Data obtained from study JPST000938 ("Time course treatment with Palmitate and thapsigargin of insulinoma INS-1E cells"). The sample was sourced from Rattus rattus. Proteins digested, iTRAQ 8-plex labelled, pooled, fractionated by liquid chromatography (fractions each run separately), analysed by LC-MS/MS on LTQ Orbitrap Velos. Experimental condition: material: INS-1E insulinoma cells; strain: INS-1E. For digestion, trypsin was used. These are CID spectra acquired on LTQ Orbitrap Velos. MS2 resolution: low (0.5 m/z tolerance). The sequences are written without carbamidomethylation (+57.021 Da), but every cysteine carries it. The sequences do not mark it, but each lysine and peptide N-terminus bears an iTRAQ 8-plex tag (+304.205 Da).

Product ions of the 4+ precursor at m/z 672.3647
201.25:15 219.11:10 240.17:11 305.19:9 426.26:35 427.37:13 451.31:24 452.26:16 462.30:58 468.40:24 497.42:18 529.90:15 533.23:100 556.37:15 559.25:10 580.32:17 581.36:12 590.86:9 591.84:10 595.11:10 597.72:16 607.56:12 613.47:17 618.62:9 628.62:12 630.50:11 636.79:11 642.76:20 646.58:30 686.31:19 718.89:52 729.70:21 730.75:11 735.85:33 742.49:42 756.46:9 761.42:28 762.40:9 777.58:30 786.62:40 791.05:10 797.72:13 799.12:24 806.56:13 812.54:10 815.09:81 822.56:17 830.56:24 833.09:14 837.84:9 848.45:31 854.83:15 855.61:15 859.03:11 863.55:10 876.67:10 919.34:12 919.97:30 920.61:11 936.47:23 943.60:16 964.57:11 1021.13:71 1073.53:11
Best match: LAM[+15.9949]LQEHVESLGPISDLASTVR
ID confidence: very strong, 99%
Mods: oxidation on M3
Molecular formula: C109[13C]7H196N31[15N]O38S
Theoretical neutral mass: 2685.4314 Da
Error: -0.6 ppm
Cleavages seen: 8 of 21
Protein: Cytoskeleton-associated protein 4 (Ckap4, D3ZH41)
Position in protein: 428-449
Observed mass: 2685.430 Da
Peak assignments:
201.25 15 unknown
219.11 10 unknown
240.17 11 unknown
305.19 9 unknown
426.26 35 unknown
427.37 13 unknown
451.31 24 unknown
452.26 16 unknown
462.30 58 y4
468.40 24 unknown
497.42 18 unknown
529.90 15 y10^2
533.23 100 y5
556.37 15 unknown
559.25 10 unknown
580.32 17 unknown
581.36 12 unknown
590.86 9 unknown
591.84 10 unknown
595.11 10 unknown
597.72 16 unknown
607.56 12 unknown
613.47 17 unknown
618.62 9 unknown
628.62 12 unknown
630.50 11 unknown
636.79 11 unknown
642.76 20 unknown
646.58 30 unknown
686.31 19 unknown
718.89 52 unknown
729.70 21 unknown
730.75 11 unknown
735.85 33 unknown
742.49 42 unknown
756.46 9 unknown
761.42 28 y7
762.40 9 y7 iso1
777.58 30 b11-H2O^2
786.62 40 b11^2
791.05 10 unknown
797.72 13 unknown
799.12 24 unknown
806.56 13 unknown
812.54 10 unknown
815.09 81 b12^2
822.56 17 unknown
830.56 24 unknown
833.09 14 unknown
837.84 9 unknown
848.45 31 y8
854.83 15 unknown
855.61 15 unknown
859.03 11 unknown
863.55 10 b13^2
876.67 10 unknown
919.34 12 unknown
919.97 30 b14^2
920.61 11 unknown
936.47 23 unknown
943.60 16 unknown
964.57 11 unknown
1021.13 71 b16^2
1073.53 11 unknown